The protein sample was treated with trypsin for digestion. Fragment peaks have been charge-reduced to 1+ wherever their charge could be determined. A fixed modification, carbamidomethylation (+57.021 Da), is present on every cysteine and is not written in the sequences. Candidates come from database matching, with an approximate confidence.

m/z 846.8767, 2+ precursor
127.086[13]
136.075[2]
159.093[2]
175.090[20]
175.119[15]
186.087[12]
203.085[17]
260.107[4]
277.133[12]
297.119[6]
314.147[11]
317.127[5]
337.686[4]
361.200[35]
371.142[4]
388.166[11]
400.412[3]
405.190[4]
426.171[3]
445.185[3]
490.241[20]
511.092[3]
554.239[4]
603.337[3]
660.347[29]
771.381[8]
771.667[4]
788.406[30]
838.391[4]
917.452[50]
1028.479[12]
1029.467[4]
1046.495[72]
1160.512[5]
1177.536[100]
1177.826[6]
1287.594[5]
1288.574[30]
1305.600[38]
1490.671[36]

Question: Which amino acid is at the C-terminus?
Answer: R, that is, arginine.

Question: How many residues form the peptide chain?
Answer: Residues: 14.

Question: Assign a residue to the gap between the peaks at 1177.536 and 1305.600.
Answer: The gap amounts to 128.064; the matching residue is glutamine (Q) at residue mass 128.059.

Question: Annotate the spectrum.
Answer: y1 (175.119) | y2 (361.200) | y3 (490.241) | y5 (660.347) | y6 (788.406) | y7 (917.452) | y8 (1046.495) | y9 (1177.536) | y10 (1305.600) | y12 (1490.671) | b2 (203.085) | b3 (260.107) | b4 (388.166) | y6-17 (771.381) | y8-18 (1028.479) | y8-17 (1029.467) | y9-17 (1160.512) | y10-18 (1287.594) | y10-17 (1288.574) | b4-17 (371.142) | a2 (175.090) | GQ internal (186.087) | GQQ internal (314.147) | MGQ internal (317.127) | MGQQ internal (445.185) | immonium W (159.093)

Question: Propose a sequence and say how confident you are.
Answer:
#1 AMGQQMEEQGIEWR: 99%

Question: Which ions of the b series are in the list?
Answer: b2, b3 and b4.

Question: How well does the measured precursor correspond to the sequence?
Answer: Theoretical m/z 846.8771; mass error -0.4 ppm.